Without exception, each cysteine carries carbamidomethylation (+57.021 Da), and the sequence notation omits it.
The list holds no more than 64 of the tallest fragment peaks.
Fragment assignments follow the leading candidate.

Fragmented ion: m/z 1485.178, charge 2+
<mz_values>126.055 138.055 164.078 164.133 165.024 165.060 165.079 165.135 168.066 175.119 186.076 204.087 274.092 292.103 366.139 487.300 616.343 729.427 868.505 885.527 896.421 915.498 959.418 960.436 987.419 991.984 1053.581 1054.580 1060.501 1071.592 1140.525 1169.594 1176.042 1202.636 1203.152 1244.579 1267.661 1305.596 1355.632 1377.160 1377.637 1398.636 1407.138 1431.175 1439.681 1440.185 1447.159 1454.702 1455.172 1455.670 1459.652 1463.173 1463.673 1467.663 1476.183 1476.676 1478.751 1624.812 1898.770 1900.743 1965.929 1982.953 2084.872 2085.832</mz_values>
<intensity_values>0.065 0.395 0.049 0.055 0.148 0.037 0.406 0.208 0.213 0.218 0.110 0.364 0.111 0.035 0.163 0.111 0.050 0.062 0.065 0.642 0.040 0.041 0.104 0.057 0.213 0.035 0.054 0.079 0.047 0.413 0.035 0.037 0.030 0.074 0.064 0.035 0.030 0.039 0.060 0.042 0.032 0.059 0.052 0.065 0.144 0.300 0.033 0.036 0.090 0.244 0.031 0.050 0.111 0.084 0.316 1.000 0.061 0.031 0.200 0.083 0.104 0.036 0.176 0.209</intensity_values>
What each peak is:
| m/z | ion |
|---|---|
| 175.119 | y1 |
| 487.300 | y4 |
| 616.343 | y5 |
| 868.505 | y7-NH3 |
| 885.527 | y7 |
| 959.418 | a8 |
| 987.419 | b8 |
| 991.984 | y16++ |
| 1053.581 | y9-H2O |
| 1060.501 | y17++ |
| 1071.592 | y9 |
| 1140.525 | y18++ |
| 1169.594 | y10-NH3 |
| 1176.042 | y19++ |
| 1305.596 | y21++ |
| 1476.183 | p-H2O++ |
| 1476.676 | p-NH3++ |
| 1898.770 | b15 |
| 1965.929 | y16-NH3 |
| 1982.953 | y16 |
Sequence: YPVCVACHPCFQTYDADLREQALR (probable)
Modifications: only the fixed ones | Elemental formula: C128H193N37O39S3 | Monoisotopic mass: 2968.3419 Da | Explained intensity: 44% | Bond coverage: 10 of 23 | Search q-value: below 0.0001

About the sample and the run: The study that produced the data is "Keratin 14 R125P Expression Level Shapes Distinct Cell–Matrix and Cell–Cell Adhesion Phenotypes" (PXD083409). Source species: Homo sapiens. Experimental condition: material: integrin adhesion complexes from keratinocytes; time: 72 h culture; extract: DTBP-crosslinked integrin adhesion complex isolation, in-gel trypsin digestion. Digestion: trypsin. The data come from Q Exactive HF.